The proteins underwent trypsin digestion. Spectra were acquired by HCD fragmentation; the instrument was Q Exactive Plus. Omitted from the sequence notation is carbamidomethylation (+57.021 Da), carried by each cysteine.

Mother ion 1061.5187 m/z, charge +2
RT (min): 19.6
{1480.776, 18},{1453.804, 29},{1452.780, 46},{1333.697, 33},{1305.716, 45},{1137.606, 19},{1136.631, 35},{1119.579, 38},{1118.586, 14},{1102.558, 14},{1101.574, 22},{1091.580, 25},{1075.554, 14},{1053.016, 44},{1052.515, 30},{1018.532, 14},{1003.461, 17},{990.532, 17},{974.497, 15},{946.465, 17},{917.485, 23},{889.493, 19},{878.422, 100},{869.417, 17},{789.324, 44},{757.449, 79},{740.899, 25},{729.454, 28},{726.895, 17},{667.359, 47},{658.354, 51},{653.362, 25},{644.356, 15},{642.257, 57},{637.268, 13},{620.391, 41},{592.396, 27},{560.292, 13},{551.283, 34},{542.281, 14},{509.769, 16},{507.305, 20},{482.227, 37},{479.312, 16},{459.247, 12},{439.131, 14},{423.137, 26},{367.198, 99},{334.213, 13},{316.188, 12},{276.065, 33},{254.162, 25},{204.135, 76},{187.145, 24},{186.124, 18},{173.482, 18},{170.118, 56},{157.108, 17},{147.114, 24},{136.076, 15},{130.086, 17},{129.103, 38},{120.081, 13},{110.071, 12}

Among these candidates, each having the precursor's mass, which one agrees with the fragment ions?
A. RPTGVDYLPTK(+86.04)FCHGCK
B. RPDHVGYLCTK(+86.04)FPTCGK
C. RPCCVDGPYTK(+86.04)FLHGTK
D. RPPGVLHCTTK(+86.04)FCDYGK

D, i.e. RPPGVLHCTTK(+86.04)FCDYGK. b and y ions matched to peaks: 2 for A, 3 for B, 2 for C and 22 for D.

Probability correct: 90%
What each peak is: immonium H 110.071, immonium F 120.081, y1-H2O 129.103, y1-NH3 130.086, immonium Y 136.076, y1 147.114, y2-H2O 186.124, y2 204.135, b2 254.162, internal-CD 276.065, internal-TK(+86.04) 316.188, y3 367.198, internal-FCD 423.137, internal-CDY 439.131, b8++ 459.247, a5 479.312, y4 482.227, b5 507.305, b9++ 509.769, b10-H2O++ 551.283, b10++ 560.292, a6 592.396, b6 620.391, internal-K(+86.04)FCD 637.268, y5 642.257, b11-H2O++ 658.354, b11++ 667.359, a7 729.454, b12++ 740.899, b7 757.449, y6 789.324, b14-H2O++ 869.417, b14++ 878.422, b8 917.485, a9 990.532, y7 1003.461, b9 1018.532, parent-H2O++ 1052.515, parent-H2O++ M+1 1053.016, a10 1091.580, b10-H2O 1101.574, b10-NH3 1102.558, b10 1119.579, a11 1305.716, b11 1333.697, a12 1452.780, b12 1480.776